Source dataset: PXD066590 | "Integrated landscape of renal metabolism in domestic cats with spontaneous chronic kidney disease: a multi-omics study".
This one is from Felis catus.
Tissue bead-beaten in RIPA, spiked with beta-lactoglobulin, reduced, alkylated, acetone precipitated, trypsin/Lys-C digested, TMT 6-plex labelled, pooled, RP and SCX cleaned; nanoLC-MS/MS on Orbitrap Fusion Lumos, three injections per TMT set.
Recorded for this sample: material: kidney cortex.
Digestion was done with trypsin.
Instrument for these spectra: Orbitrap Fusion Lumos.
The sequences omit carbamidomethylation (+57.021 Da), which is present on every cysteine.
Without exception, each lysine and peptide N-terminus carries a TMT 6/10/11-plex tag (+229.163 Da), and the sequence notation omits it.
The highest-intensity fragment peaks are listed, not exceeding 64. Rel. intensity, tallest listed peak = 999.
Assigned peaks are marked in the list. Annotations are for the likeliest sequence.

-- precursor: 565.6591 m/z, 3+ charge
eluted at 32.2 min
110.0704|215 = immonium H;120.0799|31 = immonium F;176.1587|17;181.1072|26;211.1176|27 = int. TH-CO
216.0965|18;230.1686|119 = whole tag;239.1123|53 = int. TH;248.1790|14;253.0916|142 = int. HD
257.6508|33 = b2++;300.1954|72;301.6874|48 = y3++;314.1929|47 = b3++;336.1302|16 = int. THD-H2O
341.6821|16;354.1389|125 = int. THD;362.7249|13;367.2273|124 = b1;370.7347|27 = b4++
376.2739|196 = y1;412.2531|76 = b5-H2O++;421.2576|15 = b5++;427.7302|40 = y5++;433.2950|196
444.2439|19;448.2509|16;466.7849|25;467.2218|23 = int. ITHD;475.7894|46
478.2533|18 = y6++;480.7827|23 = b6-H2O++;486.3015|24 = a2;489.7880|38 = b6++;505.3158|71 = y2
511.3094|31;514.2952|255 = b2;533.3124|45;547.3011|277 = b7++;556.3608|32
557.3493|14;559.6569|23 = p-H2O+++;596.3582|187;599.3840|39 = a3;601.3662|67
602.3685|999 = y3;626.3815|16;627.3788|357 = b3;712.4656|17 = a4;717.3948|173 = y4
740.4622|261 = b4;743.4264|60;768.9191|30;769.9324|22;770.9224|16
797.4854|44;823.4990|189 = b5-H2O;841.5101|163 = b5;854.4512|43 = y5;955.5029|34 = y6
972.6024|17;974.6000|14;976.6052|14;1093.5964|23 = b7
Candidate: HFIITHDPEK [very strong]
Chemical formula: C73[13C]8H125N17[15N]2O20
Explained intensity: 80%
Backbone bonds with an ion: 9 of 9
Species: Felis catus
Neutral mass: 1693.955 Da